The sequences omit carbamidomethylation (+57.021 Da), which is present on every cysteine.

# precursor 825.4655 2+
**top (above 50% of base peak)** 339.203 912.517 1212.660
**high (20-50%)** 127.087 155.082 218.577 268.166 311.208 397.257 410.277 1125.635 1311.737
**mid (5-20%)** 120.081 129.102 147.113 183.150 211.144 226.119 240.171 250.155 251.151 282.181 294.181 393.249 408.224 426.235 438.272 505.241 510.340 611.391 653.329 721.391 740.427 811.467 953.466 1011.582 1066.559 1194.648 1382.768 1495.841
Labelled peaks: y1 +K at 147.11 | y3 +HL at 397.26 | y4 +L at 510.34 | y5 +T at 611.39 | y6 +E at 740.43 | y7 +A at 811.47 | y8 +T at 912.52 | y9 +V at 1011.58 | y10 +N at 1125.64 | y11 +S at 1212.66 | y12 +V at 1311.74 | y13 +A at 1382.77 | y14 +L at 1495.84 | b2 +GP at 155.08 | b3 +L at 268.17 | b4 +A at 339.20 | b5 +V at 438.27 | y1-H2O at 129.10 | y11-H2O at 1194.65 | b3-H2O at 250.16 | b8-NH3 at 721.39 | a2 at 127.09 | a3 at 240.17 | a4 at 311.21 | a5 at 410.28 | int PL-CO at 183.15 | int PL at 211.14 | int LH at 251.15 | int PLA at 282.18
Match: GPLAVSNVTAETLHLK
Conf.: 0.99
PTMs: none
Chemical formula: C73H124N20O23
Calculated monoisotopic mass: 1648.9148 Da
Error: +1.0 ppm
Bond coverage: 13 of 15
From protein: Bent, isoform F (bt, D1YSG0)
Species: Drosophila melanogaster
Measured neutral mass: 1648.916 Da

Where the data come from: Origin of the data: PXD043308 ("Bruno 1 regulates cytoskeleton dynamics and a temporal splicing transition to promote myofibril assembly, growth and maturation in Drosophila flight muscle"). The specimen is from Drosophila melanogaster. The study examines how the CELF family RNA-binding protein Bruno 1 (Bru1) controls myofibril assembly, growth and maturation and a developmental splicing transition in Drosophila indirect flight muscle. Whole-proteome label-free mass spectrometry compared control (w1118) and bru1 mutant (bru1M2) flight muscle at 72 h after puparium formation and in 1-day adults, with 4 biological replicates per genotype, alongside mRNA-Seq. The sample: material: flight muscle. Digestion was done with trypsin. Instrument = Q Exactive HF; fragmentation = HCD.